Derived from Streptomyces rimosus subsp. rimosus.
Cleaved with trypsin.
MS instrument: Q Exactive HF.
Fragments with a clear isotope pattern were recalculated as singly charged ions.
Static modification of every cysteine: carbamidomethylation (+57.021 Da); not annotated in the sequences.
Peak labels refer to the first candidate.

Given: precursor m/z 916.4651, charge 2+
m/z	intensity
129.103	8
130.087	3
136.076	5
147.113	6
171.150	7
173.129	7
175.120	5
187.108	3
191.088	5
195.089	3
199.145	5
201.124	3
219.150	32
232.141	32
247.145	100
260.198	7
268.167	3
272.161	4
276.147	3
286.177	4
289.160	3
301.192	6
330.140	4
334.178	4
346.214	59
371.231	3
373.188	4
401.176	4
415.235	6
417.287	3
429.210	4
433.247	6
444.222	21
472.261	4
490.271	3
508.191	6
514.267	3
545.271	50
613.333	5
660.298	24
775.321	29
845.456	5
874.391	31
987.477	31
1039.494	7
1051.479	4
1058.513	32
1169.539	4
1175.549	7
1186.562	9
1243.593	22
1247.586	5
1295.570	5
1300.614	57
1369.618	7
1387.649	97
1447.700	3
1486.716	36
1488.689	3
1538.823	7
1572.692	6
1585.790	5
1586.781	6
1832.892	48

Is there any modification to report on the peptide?
Modifications to report: none.

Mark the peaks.
171.150 -> VV-CO internal | 175.120 -> y1 | 187.108 -> VS internal | 199.145 -> VV internal | 219.150 -> a2 | 232.141 -> y2 | 247.145 -> b2 | 268.167 -> VVS-H2O internal | 286.177 -> VVS internal | 330.140 -> y3-NH3 | 346.214 -> b3 | 433.247 -> FVVS internal | 444.222 -> y4 | 545.271 -> y5 | 660.298 -> y6 | 775.321 -> y7 | 845.456 -> b9 | 874.391 -> y8 | 987.477 -> y9 | 1058.513 -> y10 | 1169.539 -> y11-NH3 | 1186.562 -> y11 | 1243.593 -> y12 | 1300.614 -> y13 | 1387.649 -> y14 | 1486.716 -> y15 | 1585.790 -> y16 | 1586.781 -> y16 iso1

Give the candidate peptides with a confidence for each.
  VFVVSGGQALVDDTPDGR | 99%

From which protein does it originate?
NAD(+) diphosphatase (nudC, A0ABY3YZA8), residues 45 to 62.